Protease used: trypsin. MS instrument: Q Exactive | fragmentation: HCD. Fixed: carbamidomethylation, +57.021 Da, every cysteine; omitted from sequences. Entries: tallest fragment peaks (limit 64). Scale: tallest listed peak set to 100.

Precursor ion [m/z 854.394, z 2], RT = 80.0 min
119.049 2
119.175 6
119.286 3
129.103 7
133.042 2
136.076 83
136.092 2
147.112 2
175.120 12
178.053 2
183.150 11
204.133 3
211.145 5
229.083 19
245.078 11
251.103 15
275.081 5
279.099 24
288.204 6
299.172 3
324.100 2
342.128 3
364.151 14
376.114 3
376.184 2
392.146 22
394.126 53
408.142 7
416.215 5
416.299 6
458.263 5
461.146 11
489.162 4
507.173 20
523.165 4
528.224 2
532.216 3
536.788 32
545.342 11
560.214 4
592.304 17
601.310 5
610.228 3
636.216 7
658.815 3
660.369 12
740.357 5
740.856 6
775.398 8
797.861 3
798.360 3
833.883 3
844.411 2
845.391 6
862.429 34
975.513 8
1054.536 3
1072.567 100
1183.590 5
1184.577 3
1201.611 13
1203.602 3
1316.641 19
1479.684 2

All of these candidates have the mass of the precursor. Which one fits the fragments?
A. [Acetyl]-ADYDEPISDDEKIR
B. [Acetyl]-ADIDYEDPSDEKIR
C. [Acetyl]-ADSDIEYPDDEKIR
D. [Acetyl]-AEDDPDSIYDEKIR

[Acetyl]-ADYDEPISDDEKIR, choice A.

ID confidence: 99%
Peak assignments: 175.120 -> y1, 288.204 -> y2, 416.299 -> y3, 545.342 -> y4, 660.369 -> y5, 775.398 -> y6, 862.429 -> y7, 975.513 -> y8, 1072.567 -> y9, 536.788 -> y9 2+, 1201.611 -> y10, 601.310 -> y10 2+, 1316.641 -> y11, 658.815 -> y11 2+, 740.357 -> y12 2+, 797.861 -> y13 2+, 229.083 -> b2, 392.146 -> b3, 507.173 -> b4, 636.216 -> b5, 844.411 -> y7-H2O, 1183.590 -> y10-H2O, 1184.577 -> y10-NH3, 592.304 -> y10-H2O 2+, 489.162 -> b4-H2O, 364.151 -> a3, 845.391 -> p-H2O 2+, 183.150 -> int. PI-CO, 211.145 -> int. PI, 245.078 -> int. DE, 251.103 -> int. DY-CO, 279.099 -> int. DY, 342.128 -> int. DEP, 394.126 -> int. DYD, 408.142 -> int. YDE, 523.165 -> int. DYDE, 136.076 -> imm. Y, 740.856 -> y12 2+ isotope, 798.360 -> y13 2+ isotope